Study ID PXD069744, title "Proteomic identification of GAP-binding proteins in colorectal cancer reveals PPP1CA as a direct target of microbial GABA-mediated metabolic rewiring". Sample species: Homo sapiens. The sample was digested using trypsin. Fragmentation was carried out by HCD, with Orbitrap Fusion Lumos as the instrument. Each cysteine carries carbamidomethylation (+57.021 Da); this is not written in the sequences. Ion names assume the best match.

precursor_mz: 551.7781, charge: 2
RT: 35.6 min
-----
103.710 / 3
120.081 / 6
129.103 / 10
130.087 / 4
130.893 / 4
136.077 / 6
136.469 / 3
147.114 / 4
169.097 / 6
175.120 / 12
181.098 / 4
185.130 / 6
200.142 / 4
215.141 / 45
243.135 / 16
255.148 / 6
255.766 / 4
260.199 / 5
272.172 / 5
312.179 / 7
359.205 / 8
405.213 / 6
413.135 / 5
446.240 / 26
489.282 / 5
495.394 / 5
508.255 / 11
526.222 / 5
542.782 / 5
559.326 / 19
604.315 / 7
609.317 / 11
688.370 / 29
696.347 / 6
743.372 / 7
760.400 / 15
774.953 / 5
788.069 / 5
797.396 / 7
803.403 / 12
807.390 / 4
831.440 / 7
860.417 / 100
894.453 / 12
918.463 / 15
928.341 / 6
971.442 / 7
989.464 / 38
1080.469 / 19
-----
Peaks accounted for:
y8 860.417
a2 215.141
y9 989.464
y6 688.370
y4 446.240
y5 559.326
b2 243.135
y7 803.403
y1 175.120
y3 359.205
y9-H2O 971.442
y2-NH3 255.148
b5-H2O 526.222
y2 272.172
prec-H2O(2+) 542.782
Interpretation: LEGDQ[Deamidated]ISSPR
How sure: secure
Modified residues: deamidation on Q5 | Elemental formula: C45H75N13O19 | Calculated monoisotopic mass: 1101.5302 Da | Precursor error: +10.4 ppm | Explained intensity: 59% | Bonds covered: 9 of 9 | Protein's organism: Homo sapiens | Residues the ladder does not order: none